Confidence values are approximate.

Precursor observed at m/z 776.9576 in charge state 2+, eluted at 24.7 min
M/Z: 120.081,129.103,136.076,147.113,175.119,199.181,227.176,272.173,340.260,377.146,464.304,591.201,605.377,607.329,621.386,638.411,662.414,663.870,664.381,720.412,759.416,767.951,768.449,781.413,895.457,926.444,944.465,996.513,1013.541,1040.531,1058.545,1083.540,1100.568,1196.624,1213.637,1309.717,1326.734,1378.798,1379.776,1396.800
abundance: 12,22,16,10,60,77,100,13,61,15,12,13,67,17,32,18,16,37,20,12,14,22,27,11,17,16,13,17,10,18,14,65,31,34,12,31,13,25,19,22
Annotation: 227.18: b2, 199.18: a2, 1083.54: y9-NH3, 340.26: b3, 175.12: y1, 663.87: y11 2+, 1196.62: y10-NH3, 621.39: y5-NH3, 1100.57: y9, 1309.72: y11-NH3, 768.45: p-NH3 2+, 1378.80: b12, 767.95: p-H2O 2+, 638.41: y5, 895.46: y7-NH3, 996.51: y8-NH3, 607.33: y10 2+, 1326.73: y11, 720.41: y12 2+, 781.41: y6-NH3, 1013.54: y8
Candidates:
1) LILISTNC(cam)PPLRR (prob. 99%)
Explained intensity: 68%; Cleavages seen: 7 of 12; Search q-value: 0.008; Neutral mass: 1551.901 Da; Residues whose order the peaks leave open: T6-C8, P9-R12

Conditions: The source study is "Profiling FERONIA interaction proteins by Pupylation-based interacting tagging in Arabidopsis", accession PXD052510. The sample under study is from Arabidopsis thaliana. The study profiles proteins interacting with the receptor kinase FERONIA in Arabidopsis using pupylation-based proximity tagging (PUP-IT) with FLAG-PupE enrichment. Protoplasts transiently expressing FER-PafA (or PafA alone) and seedlings or flowers of an estradiol-inducible PUP-IT FER transgenic line (estradiol versus DMSO) were analysed in triplicate. Conditions of this sample: strain: Col-0; extract: anti-FLAG immunoprecipitation of pupylated proteins. Proteolysis was carried out with trypsin. The measurements used Orbitrap Fusion Lumos as the mass spectrometer and HCD for fragmentation.